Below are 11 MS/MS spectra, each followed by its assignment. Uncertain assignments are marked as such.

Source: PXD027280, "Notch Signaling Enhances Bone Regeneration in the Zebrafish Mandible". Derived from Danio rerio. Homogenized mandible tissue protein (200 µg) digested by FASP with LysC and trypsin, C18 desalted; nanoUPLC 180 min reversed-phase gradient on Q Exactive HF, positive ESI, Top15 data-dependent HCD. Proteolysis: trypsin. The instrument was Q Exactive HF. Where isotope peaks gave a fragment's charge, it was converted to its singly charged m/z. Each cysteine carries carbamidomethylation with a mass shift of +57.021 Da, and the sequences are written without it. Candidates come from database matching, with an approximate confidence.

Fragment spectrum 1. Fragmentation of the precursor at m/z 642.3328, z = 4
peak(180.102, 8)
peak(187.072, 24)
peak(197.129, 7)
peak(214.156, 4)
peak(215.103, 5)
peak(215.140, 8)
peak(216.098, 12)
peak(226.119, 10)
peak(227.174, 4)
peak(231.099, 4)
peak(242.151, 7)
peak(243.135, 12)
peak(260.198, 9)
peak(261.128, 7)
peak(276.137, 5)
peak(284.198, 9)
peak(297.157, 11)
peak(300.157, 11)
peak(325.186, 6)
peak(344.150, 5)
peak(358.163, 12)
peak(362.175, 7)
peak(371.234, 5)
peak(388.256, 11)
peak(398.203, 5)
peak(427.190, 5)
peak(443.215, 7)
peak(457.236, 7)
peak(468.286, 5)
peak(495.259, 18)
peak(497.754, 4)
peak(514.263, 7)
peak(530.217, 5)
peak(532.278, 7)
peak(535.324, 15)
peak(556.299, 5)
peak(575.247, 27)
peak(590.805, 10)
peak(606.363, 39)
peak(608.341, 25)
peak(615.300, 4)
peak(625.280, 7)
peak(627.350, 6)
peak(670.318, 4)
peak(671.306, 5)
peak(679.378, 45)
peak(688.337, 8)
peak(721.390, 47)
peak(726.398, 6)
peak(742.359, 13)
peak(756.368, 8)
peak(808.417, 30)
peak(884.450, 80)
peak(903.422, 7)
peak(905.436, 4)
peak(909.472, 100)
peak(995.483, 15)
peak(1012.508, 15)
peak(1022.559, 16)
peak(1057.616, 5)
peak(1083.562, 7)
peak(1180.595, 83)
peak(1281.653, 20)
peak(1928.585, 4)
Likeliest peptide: GELEDVVLGLLM(ox)TPAQYDAFQLK - almost certain
Bonds covered: 13 of 22
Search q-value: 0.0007
Protein's organism: Danio rerio
Annotation: y10 (1180.595), y7 (884.450), y6 (721.390), y5 (606.363), int. PAQYD (575.247), b2 (187.072), y11 (1281.653), y8-NH3 (995.483), y4 (535.324), y8 (1012.508), b7 (742.359), int. EL (243.135), int. LED (358.163), int. PAQ (297.157), y3 (388.256), b3 (300.157), y10(2+) (590.805), int. LGL (284.198), y2 (260.198), int. EL-CO (215.140), int. QL (242.151), b6-H2O (625.280), y9 (1083.562), int. LM(ox) (261.128), int. EDVV (443.215), int. LM(ox)T (362.175), int. DV (215.103), int. TPAQ (398.203), y3-NH3 (371.234), int. FQ (276.137), int. QL-CO (214.156), y8-H2O(2+) (497.754), int. LL (227.174)

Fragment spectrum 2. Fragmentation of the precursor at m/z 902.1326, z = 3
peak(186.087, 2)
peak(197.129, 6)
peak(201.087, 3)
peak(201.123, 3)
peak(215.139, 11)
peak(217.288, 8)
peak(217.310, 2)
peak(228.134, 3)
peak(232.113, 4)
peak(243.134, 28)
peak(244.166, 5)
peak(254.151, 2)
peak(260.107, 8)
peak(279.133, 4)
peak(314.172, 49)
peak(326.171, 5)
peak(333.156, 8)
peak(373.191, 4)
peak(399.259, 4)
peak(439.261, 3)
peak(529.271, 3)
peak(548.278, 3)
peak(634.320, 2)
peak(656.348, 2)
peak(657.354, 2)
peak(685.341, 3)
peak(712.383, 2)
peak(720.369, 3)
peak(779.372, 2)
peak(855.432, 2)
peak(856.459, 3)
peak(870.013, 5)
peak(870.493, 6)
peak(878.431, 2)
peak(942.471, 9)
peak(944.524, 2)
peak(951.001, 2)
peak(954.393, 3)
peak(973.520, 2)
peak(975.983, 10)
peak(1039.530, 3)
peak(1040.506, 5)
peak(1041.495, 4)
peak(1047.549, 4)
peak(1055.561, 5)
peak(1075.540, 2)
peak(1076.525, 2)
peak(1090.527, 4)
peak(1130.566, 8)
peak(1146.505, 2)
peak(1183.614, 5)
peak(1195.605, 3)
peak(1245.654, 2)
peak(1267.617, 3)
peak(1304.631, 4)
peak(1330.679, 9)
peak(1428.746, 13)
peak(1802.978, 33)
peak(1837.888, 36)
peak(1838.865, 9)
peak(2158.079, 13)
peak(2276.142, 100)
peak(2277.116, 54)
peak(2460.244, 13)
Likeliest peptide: FGQITPM(ox)EIDILFQLSGLHSQTGR - highly likely
Bonds covered: 9 of 23
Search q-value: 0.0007
Protein's organism: Danio rerio
Annotation: y19 (2158.079), y9 (942.471), y12 (1330.679), b3 (333.156), y11 (1183.614), y10 (1055.561), y6 (685.341), b5-H2O (529.271), y5 (548.278), y8 (855.432)

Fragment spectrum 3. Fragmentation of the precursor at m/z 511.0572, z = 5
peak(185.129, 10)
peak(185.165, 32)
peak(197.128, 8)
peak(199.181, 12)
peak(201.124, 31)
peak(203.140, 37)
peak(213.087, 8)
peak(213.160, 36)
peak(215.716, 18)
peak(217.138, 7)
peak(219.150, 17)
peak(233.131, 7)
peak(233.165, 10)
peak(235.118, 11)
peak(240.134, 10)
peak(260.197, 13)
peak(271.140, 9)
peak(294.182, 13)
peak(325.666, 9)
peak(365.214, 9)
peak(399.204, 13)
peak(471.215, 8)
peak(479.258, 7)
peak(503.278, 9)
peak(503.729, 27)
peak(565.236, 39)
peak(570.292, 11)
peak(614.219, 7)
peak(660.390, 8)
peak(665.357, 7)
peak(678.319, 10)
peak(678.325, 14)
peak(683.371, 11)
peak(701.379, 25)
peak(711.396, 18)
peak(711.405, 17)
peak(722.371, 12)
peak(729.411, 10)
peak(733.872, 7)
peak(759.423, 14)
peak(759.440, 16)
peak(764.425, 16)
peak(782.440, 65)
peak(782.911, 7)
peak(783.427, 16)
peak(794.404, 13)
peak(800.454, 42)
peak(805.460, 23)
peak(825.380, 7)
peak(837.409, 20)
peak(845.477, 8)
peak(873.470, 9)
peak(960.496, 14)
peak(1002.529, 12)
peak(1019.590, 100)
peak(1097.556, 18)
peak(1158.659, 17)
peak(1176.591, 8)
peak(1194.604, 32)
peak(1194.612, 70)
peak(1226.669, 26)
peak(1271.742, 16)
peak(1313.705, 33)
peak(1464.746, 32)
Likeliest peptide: YPDSHQLFVGNVPHDVDKNELK - highly likely
Bonds covered: 8 of 21
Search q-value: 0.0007
Protein's organism: Danio rerio
Annotation: y10 (1194.612), y13 (1464.746), y21(2+) (1194.604), y9 (1097.556), y8 (960.496), y2 (260.197), y4 (503.278), y7 (845.477), y10-H2O (1176.591), a2 (233.131)

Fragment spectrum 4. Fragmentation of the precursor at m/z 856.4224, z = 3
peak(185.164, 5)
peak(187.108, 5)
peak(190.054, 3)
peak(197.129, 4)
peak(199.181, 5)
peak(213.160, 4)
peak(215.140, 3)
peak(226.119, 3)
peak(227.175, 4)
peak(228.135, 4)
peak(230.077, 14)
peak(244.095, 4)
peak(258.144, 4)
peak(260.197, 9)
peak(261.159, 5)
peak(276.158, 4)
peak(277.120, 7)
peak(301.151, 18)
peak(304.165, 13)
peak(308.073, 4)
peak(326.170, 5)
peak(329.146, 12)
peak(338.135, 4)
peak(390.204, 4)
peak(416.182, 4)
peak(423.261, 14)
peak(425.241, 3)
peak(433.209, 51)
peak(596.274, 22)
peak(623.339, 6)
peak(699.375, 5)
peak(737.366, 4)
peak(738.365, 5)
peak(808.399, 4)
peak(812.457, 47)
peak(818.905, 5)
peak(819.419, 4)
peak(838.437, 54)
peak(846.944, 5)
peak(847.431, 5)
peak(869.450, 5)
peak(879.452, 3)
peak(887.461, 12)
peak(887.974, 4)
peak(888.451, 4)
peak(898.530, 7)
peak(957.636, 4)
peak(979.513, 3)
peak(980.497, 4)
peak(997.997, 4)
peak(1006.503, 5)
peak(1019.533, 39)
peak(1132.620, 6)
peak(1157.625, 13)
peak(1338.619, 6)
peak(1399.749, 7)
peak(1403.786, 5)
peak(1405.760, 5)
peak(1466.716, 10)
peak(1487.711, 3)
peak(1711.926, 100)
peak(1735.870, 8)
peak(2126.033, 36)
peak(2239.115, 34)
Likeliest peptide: GGDVIDQFVGIKDEDQLDTFVEK - almost certain
Bonds covered: 12 of 22
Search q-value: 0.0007
Protein's organism: Danio rerio
Annotation: y18 (2126.033), y19 (2239.115), a4 (301.151), b3 (230.077), int. FVG (304.165), b4 (329.146), y12 (1466.716), y15 (1735.870), y11 (1338.619), y5 (623.339), y6 (738.365), y14(2+) (818.905), y2-H2O (258.144), y2 (276.158), b14(2+) (737.366), y8 (979.513)

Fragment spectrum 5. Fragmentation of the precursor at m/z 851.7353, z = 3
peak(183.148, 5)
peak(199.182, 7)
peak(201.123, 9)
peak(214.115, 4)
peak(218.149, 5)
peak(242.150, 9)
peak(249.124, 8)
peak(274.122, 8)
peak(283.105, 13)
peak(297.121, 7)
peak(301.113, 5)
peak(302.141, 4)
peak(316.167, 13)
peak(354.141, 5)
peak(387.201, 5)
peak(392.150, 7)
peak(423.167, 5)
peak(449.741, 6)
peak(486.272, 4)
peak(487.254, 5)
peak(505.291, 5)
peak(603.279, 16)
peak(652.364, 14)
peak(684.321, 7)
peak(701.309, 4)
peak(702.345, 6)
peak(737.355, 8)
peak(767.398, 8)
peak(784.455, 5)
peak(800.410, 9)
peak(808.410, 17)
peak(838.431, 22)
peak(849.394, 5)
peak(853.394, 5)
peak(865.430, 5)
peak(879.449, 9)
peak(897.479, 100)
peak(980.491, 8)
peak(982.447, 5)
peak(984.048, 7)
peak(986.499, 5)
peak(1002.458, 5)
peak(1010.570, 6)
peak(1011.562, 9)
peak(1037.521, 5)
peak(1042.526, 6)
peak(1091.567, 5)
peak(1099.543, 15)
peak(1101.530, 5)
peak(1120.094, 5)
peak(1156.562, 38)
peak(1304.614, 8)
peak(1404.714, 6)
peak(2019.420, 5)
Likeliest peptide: TDPFAAVFGNETFGGGFADFSSLAK - highly likely
Bonds covered: 10 of 24
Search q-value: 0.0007
Protein's organism: Danio rerio
Annotation: y12 (1156.562), y8 (838.431), b6 (603.279), y11 (1099.543), y6 (652.364), int. PFA (316.167), int. GNE-H2O (283.105), y2-NH3 (201.123), int. AAV (242.150), y7 (767.398), b7 (702.345), y10 (1042.526), y5 (505.291), b10-H2O (1002.458), int. PFAA (387.201), y2 (218.149), int. GNE (301.113), int. PFAAV (486.272)

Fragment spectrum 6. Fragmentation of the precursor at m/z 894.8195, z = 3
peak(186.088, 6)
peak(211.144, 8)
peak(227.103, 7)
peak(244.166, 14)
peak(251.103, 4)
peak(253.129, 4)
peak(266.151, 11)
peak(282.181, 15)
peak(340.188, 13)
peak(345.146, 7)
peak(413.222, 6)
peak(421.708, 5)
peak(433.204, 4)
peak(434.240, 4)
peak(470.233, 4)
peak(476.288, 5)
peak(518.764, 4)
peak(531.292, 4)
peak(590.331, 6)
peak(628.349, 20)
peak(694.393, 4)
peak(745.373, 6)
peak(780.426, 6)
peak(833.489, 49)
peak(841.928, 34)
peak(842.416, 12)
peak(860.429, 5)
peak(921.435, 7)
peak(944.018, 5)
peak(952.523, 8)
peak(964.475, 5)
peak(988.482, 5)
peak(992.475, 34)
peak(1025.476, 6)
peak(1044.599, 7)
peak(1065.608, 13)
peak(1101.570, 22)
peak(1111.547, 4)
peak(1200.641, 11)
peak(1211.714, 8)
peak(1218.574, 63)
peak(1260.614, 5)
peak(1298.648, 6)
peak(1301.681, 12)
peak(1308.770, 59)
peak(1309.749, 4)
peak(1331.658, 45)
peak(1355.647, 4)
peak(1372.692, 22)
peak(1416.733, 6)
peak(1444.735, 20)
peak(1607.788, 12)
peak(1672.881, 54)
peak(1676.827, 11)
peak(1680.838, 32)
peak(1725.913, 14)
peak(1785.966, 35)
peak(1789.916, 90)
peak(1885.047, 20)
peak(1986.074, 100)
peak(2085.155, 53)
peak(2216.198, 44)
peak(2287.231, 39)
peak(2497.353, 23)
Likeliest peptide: GQPIAMVTVIPSSNTVSVRPPYVNR - highly likely
Bonds covered: 8 of 24
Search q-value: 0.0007
Protein's organism: Danio rerio
Annotation: y18 (1986.074), y15 (1672.881), y19 (2085.155), y20 (2216.198), y21 (2287.231), y16 (1785.966), y23 (2497.353), y17 (1885.047), int. PIA (282.181), b2 (186.088), int. PIAM (413.222)

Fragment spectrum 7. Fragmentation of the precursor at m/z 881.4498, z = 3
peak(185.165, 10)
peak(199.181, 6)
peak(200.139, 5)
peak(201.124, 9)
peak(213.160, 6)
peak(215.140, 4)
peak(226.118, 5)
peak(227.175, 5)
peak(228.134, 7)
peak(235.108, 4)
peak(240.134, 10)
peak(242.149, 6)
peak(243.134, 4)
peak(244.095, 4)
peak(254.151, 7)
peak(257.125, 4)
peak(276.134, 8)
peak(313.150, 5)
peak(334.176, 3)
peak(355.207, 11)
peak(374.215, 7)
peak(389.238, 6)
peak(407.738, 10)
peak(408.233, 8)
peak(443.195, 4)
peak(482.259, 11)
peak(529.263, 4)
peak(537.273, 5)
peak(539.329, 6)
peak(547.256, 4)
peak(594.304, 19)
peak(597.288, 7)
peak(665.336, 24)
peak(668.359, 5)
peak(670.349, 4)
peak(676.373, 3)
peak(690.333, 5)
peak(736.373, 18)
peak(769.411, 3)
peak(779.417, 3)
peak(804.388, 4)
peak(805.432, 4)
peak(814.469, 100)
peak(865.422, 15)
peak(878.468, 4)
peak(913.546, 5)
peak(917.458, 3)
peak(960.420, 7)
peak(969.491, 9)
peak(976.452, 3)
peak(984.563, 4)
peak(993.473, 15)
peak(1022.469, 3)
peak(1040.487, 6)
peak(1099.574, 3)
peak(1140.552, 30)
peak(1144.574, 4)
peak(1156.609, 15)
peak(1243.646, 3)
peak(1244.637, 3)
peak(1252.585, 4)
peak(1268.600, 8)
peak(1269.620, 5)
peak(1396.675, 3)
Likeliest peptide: QQQQQLQNM(ox)IVDRAMQAFLHAK - less likely; alternatively QQQQQLQNMIVDRAM(ox)QAFLHAK - less likely
The peaks do not settle the modification site.
Annotation for the leading candidate: y7 (814.469), b6-H2O (736.373), b7-NH3 (865.422), y3 (355.207), y7(2+) (407.738), y2-NH3 (201.124), y2-H2O (200.139), b2 (257.125), b19(2+) (1144.574)

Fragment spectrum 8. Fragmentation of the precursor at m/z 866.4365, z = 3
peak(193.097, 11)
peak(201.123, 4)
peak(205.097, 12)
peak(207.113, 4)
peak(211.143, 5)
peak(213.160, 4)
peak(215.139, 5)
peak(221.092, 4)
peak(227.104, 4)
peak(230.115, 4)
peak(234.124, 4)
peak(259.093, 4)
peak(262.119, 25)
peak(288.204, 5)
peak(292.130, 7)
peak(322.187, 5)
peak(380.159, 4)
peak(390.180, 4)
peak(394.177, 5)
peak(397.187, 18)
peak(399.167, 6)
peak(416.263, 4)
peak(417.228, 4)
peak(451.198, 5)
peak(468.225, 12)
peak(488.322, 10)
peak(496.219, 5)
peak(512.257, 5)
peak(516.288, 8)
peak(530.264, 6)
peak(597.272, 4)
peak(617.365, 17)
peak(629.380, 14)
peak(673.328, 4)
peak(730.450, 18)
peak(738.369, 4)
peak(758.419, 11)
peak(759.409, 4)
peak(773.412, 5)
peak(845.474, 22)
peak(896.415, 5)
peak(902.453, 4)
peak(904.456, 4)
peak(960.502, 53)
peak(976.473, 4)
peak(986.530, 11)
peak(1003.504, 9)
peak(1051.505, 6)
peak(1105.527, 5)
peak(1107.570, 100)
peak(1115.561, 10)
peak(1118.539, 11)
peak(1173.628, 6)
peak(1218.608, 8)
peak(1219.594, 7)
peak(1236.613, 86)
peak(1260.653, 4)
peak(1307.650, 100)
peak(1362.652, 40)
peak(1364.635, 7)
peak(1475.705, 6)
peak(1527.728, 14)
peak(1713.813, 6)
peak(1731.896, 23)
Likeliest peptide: ETWLVGLETPENLEDLEIVQNR - highly likely
Bonds covered: 7 of 21
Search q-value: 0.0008
Protein's organism: Danio rerio
Annotation: y5 (629.380), y8 (986.530), y6 (758.419), y9 (1115.561), y4 (516.288), b4 (530.264), b3-H2O (399.167), b4-H2O (512.257), y3 (417.228), y17-NH3(2+) (976.473)

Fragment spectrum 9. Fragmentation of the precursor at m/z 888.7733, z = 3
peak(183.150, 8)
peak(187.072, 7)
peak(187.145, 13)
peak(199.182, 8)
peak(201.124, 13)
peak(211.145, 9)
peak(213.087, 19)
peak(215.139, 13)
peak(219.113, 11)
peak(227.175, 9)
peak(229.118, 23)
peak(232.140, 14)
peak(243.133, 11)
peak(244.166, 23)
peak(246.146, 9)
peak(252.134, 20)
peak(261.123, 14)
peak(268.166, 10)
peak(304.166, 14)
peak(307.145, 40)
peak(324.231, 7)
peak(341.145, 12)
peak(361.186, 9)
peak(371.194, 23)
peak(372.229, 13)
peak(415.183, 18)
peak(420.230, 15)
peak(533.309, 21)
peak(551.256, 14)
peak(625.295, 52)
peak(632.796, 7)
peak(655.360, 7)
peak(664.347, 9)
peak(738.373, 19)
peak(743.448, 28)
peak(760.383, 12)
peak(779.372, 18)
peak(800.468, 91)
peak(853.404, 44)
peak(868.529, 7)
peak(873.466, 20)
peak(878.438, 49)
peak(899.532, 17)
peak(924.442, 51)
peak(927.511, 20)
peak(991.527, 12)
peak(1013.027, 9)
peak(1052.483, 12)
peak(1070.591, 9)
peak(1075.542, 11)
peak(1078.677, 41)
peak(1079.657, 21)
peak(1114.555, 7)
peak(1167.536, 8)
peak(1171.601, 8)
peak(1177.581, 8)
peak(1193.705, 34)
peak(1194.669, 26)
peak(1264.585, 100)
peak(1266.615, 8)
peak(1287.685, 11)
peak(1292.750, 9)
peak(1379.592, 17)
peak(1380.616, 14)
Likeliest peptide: AFVDVDLLLGEIDPDQADITYEGR - almost certain
Bonds covered: 13 of 23
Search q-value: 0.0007
Protein's organism: Danio rerio
Annotation: y11 (1264.585), y5 (625.295), y8 (924.442), y7 (853.404), b8 (873.466), y6 (738.373), int. GEID (415.183), y12 (1379.592), y2 (232.140), b7 (760.383), int. PDQ (341.145), y9 (1052.483), b2 (219.113), y3 (361.186), y10 (1167.536), y11(2+) (632.796)

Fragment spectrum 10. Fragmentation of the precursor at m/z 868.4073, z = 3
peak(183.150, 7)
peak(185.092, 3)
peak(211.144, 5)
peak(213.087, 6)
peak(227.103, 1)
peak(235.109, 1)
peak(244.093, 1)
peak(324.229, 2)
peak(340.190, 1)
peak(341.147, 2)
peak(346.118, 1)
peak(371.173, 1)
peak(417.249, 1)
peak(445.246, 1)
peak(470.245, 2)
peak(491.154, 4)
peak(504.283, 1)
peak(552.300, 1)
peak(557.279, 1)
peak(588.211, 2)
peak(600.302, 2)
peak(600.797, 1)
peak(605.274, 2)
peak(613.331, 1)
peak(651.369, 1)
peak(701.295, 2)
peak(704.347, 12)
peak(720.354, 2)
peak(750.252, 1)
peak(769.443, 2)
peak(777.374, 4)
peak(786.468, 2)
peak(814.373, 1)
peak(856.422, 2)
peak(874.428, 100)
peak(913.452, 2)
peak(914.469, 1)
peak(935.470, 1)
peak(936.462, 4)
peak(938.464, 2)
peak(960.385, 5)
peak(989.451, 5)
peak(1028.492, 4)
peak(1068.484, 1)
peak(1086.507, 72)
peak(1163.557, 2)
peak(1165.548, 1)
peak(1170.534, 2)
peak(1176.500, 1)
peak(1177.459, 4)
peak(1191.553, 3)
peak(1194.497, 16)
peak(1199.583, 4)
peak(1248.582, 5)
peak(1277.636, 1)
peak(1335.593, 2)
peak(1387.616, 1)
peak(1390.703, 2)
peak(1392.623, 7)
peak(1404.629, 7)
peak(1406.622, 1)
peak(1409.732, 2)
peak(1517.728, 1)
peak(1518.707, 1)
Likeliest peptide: FSPLCVSCNEPIIPDPGSEETVR - almost certain
Bonds covered: 12 of 22
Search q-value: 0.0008
Protein's organism: Danio rerio
Annotation: y8 (874.428), y10 (1086.507), b10 (1194.497), b6 (704.347), b12 (1404.629), int. PL-CO (183.150), int. PD (213.087), y9 (989.451), int. PL (211.144), y11 (1199.583), int. SCNE (491.154), y7 (777.374), b10-NH3 (1177.459), int. SP (185.092), y8-H2O (856.422), y6 (720.354), b5 (605.274), y11(2+) (600.302), int. PLCV (470.245), y13 (1409.732), int. NEP (341.147), int. PII (324.229), b12-NH3 (1387.616), b2 (235.109), y10-H2O (1068.484), int. PLCVS (557.279), int. NE (244.093), int. EP (227.103), y4 (504.283), a4 (417.249), int. EPI (340.190), b13 (1517.728), b10-H2O (1176.500), b4 (445.246), int. PLC (371.173)

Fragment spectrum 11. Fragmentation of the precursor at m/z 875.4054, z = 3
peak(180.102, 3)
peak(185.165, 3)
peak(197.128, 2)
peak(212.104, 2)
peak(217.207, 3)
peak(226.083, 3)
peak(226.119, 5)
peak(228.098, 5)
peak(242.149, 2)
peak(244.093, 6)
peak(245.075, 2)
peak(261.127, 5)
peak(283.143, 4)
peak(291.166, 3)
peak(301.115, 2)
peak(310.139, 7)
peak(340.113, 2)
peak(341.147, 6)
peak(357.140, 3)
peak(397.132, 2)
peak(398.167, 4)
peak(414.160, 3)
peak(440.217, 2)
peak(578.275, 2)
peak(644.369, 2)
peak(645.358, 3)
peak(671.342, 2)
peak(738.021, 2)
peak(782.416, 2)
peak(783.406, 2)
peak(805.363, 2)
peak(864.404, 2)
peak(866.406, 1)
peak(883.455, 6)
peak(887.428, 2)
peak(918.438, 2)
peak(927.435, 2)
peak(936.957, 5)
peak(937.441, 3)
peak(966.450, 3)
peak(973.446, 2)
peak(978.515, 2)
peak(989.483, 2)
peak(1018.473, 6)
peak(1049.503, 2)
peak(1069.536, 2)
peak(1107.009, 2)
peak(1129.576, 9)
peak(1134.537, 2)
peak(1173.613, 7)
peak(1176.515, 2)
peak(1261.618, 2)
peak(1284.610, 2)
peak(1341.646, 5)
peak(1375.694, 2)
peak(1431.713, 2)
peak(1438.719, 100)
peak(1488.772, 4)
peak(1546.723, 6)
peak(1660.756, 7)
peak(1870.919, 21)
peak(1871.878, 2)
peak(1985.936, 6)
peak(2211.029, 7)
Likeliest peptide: (ac)-ANEGPQDPNIDFNTWTHGELQAK - almost certain
Bonds covered: 13 of 22
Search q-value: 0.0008
Protein's organism: Danio rerio
Annotation: y16 (1870.919), y19 (2211.029), y8 (883.455), y13 (1546.723), int. PQD (341.147), y17 (1985.936), b2 (228.098), int. NEGP (398.167), y6 (645.358), b3 (357.140), b4 (414.160), y7 (782.416), y16-NH3(2+) (927.435), int. NEG (301.115), y20(2+) (1134.537), y11 (1284.610), b3-NH3 (340.113), y12 (1431.713), y9 (1069.536), int. DPNI (440.217), b4-NH3 (397.132), y15(2+) (887.428)